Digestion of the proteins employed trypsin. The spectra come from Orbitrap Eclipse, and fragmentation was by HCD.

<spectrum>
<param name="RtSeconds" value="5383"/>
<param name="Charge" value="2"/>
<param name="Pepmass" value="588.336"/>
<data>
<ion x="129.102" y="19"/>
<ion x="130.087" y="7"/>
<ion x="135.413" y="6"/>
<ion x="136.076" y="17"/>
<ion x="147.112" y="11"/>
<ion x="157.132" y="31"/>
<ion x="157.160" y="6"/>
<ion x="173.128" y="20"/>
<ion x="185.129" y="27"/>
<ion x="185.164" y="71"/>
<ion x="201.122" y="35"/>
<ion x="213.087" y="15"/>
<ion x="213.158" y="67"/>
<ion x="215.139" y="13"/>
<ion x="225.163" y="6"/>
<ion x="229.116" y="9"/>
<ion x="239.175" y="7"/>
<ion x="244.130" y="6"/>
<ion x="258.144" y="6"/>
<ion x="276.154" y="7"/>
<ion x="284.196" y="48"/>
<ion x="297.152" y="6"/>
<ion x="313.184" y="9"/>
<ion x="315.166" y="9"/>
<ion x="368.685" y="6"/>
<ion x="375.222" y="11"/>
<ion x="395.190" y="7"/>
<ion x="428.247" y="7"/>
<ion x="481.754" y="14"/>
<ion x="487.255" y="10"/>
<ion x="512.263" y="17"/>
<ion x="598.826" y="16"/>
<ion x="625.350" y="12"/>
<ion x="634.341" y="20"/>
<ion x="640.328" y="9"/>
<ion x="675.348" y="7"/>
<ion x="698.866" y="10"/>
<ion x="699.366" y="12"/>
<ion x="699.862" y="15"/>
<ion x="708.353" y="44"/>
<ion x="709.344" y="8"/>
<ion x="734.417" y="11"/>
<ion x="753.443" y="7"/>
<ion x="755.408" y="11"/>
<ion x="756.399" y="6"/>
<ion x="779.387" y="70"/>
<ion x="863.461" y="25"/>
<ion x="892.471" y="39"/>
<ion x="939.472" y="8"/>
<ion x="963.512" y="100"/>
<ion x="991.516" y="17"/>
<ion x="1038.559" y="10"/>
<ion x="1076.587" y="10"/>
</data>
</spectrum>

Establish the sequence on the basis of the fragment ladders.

From precursor m/z 588.336 and charge 2+, the neutral mass comes to 1174.657 Da.

Stepping through the y ions from the C-terminus, beginning from water plus a proton (19.018):
y1 147.112: +128.094 = K
y2 276.154: +129.042 = E
y3 375.222: +99.068 = V
y(n) 708.353: +333.131 = a gap, perhaps F + W, or M(+15.99) + W
y(n) 779.387: +71.034 = A
y(n) 892.471: +113.084 = L/I
y(n) 963.512: +71.041 = A
y(n) 1076.587: +113.075 = L/I
How far from the last y ion to MH+? 99.08 = V

Stepping through the b ions from the N-terminus, beginning from a proton (1.007):
b2 213.158: +212.151 = a gap, perhaps L/I + V
b3 284.196: +71.038 = A

So far the sequence reads VLALA(333.131 Da)VEK, with masses in place of the unread parts. L stands for leucine or isoleucine, which have the same mass.

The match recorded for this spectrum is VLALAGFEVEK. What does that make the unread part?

333.131 = GFE (calculated 333.132)
Whole peptide: calculated 1174.660 Da, measured 1174.657.

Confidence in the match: secure
Fragment assignments:
129.102: y1-18
130.087: y1-17
147.112: y1
157.132: LA-28 internal
185.129: LA internal
185.164: a2
213.158: b2
229.116: EV internal
258.144: y2-18
276.154: y2
284.196: b3
313.184: ALAG internal
375.222: y3
708.353: y6
779.387: y7
892.471: y8
963.512: y9
1076.587: y10
Another precursor seems to contribute: ISVGAPDLSLEASEGGIKLPHMK [z=4] - b2 201.122, b5 428.247, y4 512.263, y5 625.350, b7 640.328, y6 753.443